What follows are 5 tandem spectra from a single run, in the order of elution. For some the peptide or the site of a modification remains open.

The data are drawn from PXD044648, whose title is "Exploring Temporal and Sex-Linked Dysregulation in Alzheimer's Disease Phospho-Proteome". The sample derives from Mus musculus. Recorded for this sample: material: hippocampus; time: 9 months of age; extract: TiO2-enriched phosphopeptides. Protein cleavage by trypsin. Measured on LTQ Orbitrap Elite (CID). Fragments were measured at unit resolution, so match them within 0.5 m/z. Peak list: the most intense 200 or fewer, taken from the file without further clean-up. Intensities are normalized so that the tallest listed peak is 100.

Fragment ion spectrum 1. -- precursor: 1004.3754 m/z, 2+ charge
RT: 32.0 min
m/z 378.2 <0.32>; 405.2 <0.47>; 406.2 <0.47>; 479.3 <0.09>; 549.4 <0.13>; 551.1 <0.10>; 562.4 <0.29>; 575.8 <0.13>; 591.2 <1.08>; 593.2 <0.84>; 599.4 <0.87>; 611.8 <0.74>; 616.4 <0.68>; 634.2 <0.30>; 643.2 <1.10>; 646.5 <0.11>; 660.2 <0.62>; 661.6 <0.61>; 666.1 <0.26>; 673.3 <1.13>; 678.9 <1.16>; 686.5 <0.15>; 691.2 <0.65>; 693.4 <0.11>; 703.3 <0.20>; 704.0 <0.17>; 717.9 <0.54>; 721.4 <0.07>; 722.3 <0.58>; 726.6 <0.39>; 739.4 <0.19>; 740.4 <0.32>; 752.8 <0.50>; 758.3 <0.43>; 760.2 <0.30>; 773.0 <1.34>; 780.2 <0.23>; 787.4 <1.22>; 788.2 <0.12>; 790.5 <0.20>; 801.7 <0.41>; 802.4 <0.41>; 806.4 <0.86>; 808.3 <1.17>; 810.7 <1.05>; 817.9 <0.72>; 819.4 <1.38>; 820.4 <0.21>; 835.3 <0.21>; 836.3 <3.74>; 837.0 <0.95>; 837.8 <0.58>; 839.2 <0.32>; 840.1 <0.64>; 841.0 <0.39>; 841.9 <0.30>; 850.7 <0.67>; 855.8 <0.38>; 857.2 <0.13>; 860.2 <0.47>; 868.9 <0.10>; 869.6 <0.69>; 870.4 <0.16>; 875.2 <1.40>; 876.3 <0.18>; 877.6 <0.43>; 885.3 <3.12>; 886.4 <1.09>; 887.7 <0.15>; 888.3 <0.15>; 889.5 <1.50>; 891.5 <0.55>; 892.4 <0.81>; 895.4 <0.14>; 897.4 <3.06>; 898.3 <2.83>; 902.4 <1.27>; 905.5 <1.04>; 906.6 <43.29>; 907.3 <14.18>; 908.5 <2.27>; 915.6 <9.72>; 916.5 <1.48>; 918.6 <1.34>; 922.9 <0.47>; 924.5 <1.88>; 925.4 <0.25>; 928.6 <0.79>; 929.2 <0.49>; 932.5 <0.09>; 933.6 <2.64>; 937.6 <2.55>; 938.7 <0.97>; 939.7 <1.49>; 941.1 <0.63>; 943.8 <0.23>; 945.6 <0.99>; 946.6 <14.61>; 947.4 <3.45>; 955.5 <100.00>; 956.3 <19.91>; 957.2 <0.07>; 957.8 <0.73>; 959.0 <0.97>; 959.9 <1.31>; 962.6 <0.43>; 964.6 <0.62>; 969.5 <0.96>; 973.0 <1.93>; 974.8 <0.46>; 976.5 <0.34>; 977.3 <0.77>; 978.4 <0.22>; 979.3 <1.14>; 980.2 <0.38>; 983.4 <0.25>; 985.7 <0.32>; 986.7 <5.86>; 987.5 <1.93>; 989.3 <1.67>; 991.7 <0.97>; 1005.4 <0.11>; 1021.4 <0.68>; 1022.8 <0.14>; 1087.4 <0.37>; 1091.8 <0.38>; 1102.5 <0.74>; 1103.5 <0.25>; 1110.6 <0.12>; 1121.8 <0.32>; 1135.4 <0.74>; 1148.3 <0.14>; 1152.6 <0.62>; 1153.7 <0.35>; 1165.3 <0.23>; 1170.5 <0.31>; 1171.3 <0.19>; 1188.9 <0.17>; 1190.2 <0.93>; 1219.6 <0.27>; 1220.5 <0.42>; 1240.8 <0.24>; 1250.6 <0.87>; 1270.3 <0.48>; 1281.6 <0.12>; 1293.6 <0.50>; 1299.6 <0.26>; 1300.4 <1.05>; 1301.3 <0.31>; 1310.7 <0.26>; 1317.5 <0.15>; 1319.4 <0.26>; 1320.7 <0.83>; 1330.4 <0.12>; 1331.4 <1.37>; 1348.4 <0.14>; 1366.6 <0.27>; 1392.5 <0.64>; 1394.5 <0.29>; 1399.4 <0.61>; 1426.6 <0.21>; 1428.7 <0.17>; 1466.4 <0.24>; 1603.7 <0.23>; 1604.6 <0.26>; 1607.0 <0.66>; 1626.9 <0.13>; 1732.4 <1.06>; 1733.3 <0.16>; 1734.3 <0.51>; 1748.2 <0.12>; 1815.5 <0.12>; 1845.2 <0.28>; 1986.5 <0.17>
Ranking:
1. THS[Phospho]REQSS[Phospho]QESGEETR | very weak
2. THS[Phospho]REQSSQES[Phospho]GEETR | very weak
3. THS[Phospho]REQS[Phospho]SQESGEETR | very weak
4. THSREQS[Phospho]SQES[Phospho]GEETR | very weak
Observed mass: 2006.736 Da
Peak identities (best match): y14-H3PO4^2 (836.3), y14^2 (885.3), b7 (906.6), prec-H3PO4^2 (955.5)

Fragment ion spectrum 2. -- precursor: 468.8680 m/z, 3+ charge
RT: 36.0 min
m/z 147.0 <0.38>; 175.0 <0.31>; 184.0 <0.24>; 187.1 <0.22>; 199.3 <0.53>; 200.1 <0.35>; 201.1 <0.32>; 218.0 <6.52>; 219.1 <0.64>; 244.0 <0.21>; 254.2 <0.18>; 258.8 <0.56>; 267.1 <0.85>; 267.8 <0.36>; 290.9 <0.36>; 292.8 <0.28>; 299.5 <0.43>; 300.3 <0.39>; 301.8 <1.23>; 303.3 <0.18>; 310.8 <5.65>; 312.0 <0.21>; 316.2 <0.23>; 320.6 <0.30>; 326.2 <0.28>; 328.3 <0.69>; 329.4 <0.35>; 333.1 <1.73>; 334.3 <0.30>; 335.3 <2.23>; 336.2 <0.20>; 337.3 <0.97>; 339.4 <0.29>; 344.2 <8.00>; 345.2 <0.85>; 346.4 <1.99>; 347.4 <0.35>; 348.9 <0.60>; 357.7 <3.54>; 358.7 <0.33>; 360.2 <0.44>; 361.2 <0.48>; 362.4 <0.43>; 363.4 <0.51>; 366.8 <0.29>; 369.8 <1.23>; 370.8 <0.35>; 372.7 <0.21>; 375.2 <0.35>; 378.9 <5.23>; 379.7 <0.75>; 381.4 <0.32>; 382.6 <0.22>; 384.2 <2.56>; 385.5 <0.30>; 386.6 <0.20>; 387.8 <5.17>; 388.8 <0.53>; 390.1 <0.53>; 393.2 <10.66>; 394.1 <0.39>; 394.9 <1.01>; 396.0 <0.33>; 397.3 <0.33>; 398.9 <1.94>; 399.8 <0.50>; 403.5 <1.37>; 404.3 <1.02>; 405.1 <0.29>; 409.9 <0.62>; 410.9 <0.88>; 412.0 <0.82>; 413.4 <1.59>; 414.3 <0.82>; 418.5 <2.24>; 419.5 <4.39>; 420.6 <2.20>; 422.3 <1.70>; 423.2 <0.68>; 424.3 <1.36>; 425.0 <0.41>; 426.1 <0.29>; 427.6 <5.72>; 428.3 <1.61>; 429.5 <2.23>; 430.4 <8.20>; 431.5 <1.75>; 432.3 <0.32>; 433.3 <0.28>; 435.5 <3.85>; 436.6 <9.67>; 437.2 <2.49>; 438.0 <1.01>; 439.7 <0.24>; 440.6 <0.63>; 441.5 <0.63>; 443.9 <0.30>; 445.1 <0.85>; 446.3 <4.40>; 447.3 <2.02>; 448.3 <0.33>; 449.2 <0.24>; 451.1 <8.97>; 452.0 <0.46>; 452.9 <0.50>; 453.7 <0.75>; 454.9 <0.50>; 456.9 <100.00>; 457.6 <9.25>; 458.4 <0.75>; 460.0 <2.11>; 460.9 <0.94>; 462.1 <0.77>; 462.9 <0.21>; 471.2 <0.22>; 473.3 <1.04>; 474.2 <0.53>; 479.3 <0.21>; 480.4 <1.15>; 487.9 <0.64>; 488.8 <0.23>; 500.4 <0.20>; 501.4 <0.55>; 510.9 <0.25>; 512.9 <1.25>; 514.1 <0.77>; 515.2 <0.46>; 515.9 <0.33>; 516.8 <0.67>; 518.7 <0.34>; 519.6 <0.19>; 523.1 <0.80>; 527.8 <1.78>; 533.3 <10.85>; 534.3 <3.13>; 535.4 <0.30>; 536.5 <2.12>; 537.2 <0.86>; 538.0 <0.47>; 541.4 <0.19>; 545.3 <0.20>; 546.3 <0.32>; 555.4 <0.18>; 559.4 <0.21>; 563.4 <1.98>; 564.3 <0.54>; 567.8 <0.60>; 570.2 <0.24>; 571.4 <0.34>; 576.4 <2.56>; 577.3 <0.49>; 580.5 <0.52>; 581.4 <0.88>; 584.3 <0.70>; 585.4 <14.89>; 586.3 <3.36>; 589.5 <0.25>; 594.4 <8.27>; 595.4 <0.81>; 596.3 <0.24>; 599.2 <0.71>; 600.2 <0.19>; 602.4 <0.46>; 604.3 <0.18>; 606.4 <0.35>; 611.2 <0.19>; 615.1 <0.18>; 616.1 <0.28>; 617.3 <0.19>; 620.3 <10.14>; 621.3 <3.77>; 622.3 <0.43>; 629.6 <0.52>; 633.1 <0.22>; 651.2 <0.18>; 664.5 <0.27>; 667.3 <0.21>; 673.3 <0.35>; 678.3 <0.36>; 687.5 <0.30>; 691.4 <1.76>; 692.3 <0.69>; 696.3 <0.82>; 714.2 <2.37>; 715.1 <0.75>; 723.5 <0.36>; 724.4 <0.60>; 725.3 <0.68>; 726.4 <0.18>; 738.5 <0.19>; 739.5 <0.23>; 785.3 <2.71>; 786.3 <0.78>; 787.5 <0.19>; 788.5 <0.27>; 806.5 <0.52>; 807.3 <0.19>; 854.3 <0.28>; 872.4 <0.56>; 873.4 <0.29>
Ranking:
1. S[Phospho]KSESDASSLDAK | weak
2. SKS[Phospho]ESDASSLDAK | very weak
3. SKSES[Phospho]DASSLDAK | very weak
Observed mass: 1403.582 Da
Peak identities (best match): y2 (218.0), y6^2 (310.8), b7-H3PO4^2 (344.2), b6^2 (357.7), b7-H2O^2 (384.2), b8-H3PO4^2 (387.8), b7^2 (393.2), y4 (446.3), y5 (533.3), y5 isotope (534.3), b11-H2O^2 (585.4), b11^2 (594.4), y6 (620.3), y6 isotope (621.3), b6 (714.2), b6 isotope (715.1), b7 (785.3), b7 isotope (786.3)

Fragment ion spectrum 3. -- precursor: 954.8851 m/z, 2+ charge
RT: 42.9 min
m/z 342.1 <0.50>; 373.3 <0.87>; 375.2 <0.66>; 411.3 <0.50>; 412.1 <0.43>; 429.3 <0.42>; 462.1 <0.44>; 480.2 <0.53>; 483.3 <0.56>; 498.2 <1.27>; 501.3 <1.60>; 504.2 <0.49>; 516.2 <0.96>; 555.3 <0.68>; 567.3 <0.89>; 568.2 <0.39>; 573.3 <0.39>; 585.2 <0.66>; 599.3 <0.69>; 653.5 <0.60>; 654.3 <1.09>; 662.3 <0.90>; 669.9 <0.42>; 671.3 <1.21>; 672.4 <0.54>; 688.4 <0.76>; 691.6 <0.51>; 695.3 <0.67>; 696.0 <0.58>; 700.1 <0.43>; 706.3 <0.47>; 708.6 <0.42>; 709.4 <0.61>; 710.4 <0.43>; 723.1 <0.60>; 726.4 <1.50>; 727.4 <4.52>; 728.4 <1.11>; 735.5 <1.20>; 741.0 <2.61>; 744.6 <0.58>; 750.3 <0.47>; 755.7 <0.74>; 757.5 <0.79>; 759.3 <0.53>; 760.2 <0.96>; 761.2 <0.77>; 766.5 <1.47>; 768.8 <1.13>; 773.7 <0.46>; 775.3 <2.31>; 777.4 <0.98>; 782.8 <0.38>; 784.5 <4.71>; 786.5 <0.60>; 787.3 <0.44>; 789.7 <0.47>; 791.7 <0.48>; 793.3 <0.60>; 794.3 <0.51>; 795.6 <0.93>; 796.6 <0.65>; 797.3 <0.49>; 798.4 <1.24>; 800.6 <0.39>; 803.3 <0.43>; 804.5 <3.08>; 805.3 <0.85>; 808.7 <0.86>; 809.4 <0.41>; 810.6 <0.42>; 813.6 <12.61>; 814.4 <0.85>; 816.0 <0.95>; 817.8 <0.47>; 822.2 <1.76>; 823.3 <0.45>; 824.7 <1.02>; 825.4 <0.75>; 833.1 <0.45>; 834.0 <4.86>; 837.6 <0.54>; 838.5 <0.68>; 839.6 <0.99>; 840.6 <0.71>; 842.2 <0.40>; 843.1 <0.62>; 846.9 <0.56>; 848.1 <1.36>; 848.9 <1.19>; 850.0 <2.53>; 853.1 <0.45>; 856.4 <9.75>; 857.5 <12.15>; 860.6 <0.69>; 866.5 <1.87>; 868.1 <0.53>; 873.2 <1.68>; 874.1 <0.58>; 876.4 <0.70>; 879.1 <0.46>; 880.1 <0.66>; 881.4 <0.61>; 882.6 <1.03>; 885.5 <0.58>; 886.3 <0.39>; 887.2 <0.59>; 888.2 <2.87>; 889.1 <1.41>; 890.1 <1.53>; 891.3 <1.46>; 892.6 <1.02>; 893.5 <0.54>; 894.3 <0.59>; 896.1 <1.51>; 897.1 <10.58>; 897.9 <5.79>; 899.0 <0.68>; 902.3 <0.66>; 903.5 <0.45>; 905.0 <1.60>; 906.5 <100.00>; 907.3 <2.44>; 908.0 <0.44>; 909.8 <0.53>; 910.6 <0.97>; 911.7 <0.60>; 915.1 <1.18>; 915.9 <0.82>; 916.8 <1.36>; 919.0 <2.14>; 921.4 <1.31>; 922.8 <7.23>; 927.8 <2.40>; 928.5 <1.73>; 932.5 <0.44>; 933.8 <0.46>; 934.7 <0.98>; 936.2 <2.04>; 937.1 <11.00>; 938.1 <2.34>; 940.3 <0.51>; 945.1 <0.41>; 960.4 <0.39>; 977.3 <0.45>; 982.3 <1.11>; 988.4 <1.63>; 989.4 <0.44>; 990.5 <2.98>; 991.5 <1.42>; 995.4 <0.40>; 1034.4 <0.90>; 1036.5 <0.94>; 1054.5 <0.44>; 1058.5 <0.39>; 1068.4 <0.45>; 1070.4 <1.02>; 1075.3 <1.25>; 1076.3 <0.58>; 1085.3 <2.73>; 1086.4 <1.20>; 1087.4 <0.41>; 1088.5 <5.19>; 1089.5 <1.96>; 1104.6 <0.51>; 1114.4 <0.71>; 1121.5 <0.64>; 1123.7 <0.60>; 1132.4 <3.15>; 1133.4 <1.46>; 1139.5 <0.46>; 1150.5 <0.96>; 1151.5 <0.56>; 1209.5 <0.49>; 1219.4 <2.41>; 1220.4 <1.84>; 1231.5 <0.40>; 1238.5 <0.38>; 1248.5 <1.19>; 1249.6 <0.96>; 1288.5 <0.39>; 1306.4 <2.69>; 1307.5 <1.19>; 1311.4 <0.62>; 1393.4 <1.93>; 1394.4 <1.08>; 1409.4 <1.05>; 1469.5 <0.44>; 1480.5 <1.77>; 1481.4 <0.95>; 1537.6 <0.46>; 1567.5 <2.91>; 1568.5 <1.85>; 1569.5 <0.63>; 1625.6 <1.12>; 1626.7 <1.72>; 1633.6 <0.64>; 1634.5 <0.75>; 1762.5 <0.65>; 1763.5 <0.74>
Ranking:
1. ELVSSSSSGSDSDS[Phospho]EVEK | moderate
2. ELVSSSSSGSDS[Phospho]DSEVEK | very weak
Observed mass: 1907.756 Da
Peak identities (best match): y7-H3PO4 (775.3), y15^2 (784.5), y16^2 (834.0), y10 (1132.4), y10 isotope (1133.4), y11 (1219.4), y12 (1306.4), y15 (1567.5)

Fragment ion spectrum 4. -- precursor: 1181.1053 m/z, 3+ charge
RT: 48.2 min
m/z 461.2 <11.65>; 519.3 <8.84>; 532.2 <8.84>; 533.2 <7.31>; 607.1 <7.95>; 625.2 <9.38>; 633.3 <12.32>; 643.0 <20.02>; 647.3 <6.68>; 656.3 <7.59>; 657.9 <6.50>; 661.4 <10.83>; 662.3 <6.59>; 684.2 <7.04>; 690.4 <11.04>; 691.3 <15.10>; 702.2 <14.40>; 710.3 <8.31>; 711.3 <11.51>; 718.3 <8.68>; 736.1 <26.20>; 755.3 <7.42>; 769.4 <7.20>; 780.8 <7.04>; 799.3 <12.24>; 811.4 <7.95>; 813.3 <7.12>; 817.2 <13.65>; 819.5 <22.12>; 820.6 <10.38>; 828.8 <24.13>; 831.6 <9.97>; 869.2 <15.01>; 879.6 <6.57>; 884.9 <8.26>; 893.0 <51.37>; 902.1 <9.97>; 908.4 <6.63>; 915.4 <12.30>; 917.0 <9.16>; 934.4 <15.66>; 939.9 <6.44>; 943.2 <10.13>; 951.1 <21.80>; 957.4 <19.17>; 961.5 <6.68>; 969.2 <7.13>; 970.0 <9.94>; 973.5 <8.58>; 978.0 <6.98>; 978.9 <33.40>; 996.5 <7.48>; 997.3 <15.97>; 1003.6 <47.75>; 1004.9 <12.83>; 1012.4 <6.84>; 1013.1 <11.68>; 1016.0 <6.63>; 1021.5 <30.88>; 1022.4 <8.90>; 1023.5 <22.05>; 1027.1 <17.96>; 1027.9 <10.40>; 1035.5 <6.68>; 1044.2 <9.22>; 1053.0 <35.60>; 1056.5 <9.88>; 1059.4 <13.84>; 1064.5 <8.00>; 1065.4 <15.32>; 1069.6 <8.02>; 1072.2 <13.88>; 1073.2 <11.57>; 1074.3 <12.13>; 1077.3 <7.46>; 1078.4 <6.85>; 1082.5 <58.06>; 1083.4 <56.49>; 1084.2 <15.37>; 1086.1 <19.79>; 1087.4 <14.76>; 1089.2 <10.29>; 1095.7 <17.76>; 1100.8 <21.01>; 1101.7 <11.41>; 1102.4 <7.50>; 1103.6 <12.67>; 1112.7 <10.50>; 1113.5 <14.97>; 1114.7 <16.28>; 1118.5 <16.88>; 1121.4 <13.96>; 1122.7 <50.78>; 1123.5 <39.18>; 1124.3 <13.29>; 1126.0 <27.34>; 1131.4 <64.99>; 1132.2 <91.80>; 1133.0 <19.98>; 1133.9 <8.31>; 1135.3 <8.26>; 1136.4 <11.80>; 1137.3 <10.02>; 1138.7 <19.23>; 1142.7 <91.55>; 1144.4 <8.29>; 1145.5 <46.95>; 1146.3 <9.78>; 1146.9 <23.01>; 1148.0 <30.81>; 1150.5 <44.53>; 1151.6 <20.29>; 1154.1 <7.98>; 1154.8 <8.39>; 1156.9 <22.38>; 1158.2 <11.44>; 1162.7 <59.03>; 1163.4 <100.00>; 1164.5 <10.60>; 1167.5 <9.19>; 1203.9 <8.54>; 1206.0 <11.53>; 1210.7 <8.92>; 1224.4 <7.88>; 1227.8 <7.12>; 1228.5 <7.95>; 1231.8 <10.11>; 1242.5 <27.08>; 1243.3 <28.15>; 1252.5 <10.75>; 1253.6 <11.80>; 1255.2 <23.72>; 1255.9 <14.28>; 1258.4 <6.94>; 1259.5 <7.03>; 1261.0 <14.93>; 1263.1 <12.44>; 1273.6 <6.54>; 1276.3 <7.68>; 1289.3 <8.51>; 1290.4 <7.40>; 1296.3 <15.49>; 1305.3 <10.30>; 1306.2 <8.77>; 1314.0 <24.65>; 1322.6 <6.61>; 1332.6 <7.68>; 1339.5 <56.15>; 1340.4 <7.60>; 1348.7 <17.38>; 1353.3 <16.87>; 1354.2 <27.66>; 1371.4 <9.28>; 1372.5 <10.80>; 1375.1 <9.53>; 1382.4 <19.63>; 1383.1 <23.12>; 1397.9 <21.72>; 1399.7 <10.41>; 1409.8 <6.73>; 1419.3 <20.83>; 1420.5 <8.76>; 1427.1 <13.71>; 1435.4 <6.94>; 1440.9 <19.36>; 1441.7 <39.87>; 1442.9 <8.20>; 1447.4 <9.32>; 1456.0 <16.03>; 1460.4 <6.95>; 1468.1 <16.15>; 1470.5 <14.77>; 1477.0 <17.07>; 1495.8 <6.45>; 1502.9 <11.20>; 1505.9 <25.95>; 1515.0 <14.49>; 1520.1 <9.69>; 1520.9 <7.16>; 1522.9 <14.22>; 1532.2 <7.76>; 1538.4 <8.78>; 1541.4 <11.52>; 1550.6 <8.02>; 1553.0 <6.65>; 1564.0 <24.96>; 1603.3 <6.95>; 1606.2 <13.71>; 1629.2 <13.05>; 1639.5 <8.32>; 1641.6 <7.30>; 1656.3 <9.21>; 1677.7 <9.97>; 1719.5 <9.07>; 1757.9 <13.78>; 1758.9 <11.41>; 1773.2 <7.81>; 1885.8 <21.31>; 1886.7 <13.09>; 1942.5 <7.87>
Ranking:
1. EGGGDSSASS[Phospho]PTEEEQEQGEMSAC[Carbamidomethyl]SDEGTAQEGK | weak
2. EGGGDSSAS[Phospho]SPTEEEQEQGEMSAC[Carbamidomethyl]SDEGTAQEGK | very weak
3. EGGGDS[Phospho]SASSPTEEEQEQGEMSAC[Carbamidomethyl]SDEGTAQEGK | very weak
4. EGGGDSS[Phospho]ASSPTEEEQEQGEMSAC[Carbamidomethyl]SDEGTAQEGK | very weak
Observed mass: 3540.294 Da
Peak identities (best match): y4 (461.2), y5 (532.2), y6 (633.3), b8 (661.4), y7 (690.4), y8 (819.5), y8 isotope (820.6), y17^2 (893.0), b10 (915.4), y9 (934.4), y18^2 (957.4), b11 (1012.4), y10 (1021.5), y10 isotope (1022.4), b21-H3PO4^2 (1053.0), y20^2 (1086.1), b12 (1113.5), b23-H3PO4^2 (1132.2), b13-H3PO4 (1144.4), b22^2 (1145.5), y21^2 (1150.5), b13-H2O (1224.4), b13 (1242.5), y12 (1252.5), b24^2 (1261.0), b14-H3PO4 (1273.6), y24^2 (1314.0), y13-NH3 (1322.6), y13 (1339.5), y13 isotope (1340.4), b14 (1371.4), y25^2 (1397.9), y14 (1470.5), y28^2 (1520.1), b30-H2O^2 (1532.2), b18 (1885.8), b18 isotope (1886.7)

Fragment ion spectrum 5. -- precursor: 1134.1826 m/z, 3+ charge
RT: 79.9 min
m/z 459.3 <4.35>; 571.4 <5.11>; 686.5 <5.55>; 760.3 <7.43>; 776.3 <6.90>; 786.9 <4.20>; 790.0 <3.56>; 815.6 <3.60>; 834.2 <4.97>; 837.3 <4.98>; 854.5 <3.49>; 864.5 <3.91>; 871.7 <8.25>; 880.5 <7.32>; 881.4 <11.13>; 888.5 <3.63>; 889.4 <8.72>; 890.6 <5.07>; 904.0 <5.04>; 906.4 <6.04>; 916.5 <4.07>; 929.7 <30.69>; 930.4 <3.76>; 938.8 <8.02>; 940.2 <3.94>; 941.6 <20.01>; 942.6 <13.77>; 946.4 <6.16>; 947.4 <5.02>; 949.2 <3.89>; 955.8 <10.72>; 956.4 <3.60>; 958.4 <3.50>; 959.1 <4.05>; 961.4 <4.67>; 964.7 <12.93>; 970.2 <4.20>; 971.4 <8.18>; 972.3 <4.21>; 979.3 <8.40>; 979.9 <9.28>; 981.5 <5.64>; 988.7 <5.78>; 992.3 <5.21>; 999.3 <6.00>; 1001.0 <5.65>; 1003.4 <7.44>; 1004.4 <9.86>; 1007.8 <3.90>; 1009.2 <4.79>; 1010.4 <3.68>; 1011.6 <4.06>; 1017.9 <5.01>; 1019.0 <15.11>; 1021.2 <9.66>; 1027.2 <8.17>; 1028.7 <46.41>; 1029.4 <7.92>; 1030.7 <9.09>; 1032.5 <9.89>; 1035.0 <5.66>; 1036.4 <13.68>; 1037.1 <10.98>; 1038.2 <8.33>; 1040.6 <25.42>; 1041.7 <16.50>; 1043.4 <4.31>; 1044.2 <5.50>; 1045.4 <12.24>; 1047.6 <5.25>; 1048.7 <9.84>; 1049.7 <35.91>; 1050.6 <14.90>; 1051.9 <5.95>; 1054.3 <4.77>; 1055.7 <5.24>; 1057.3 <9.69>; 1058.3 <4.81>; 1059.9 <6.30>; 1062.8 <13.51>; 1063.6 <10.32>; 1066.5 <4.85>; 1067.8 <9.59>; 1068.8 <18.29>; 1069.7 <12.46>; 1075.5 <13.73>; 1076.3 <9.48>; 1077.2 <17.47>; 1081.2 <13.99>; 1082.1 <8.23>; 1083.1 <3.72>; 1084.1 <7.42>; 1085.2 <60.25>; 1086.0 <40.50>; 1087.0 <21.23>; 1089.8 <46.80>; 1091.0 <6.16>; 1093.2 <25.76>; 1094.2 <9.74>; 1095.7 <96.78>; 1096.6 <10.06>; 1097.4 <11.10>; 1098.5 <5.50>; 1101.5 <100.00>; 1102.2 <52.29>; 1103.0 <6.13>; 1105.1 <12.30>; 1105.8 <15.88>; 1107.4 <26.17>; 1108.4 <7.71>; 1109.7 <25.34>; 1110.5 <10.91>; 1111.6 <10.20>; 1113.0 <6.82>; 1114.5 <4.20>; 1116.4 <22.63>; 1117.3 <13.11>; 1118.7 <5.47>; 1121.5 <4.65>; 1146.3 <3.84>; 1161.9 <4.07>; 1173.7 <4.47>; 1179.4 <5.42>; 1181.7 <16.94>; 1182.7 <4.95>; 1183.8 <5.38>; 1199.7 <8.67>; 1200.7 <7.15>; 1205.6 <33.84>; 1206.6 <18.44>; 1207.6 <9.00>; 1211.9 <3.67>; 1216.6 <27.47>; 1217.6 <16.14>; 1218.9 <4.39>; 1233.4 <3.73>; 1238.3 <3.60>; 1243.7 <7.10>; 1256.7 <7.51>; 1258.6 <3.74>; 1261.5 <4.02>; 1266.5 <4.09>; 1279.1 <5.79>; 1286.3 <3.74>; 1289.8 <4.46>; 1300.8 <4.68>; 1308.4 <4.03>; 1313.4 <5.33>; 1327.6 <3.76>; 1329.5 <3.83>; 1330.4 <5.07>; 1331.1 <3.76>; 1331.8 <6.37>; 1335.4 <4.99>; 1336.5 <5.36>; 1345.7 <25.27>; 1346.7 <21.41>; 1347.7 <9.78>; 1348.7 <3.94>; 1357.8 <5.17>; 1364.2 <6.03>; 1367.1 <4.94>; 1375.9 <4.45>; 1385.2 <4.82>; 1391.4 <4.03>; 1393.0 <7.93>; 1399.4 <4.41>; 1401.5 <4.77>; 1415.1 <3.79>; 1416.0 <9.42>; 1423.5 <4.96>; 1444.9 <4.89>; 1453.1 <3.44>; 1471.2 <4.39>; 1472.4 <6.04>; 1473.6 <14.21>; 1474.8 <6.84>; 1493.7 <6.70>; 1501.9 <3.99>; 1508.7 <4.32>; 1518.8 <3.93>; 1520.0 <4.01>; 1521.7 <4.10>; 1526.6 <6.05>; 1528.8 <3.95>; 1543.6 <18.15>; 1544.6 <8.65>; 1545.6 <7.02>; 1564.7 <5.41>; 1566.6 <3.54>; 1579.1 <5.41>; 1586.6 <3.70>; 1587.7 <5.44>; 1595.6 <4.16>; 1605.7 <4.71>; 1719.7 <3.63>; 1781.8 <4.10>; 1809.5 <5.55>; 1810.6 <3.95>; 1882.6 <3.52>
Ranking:
1. RDTSSNDINGGVEPTPSTVST[Phospho]PS[Phospho]PSADLLGLR | weak
2. RDTSSNDINGGVEPTPSTVS[Phospho]TPS[Phospho]PSADLLGLR | very weak
3. RDTSSNDINGGVEPTPSTVST[Phospho]PSPS[Phospho]ADLLGLR | very weak
4. RDTSSNDINGGVEPTPSTVS[Phospho]TPSPS[Phospho]ADLLGLR | very weak
Observed mass: 3399.526 Da
Peak identities (best match): y5 (571.4), y6 (686.5), b7 (776.3), b8 (889.4), b8 isotope (890.6), y17^2 (929.7), y9 (941.6), y9 isotope (942.6), b19^2 (964.7), y18^2 or y19-H3PO4^2 (979.9), b9 (1003.4), y19^2 (1028.7), a10 (1032.5), b21-H3PO4^2 (1049.7), y20^2 (1093.2), prec-H3PO4^3 (1101.5), b23-H3PO4^2 (1181.7), y23^2 (1199.7), y11 (1205.6), y11 isotope (1206.6), b12 (1216.6), b12 isotope (1217.6), b13-H2O (1327.6), b13 (1345.7), b13 isotope (1346.7), y28^2 (1471.2), y13 (1473.6), b31-H3PO4^2 (1564.7)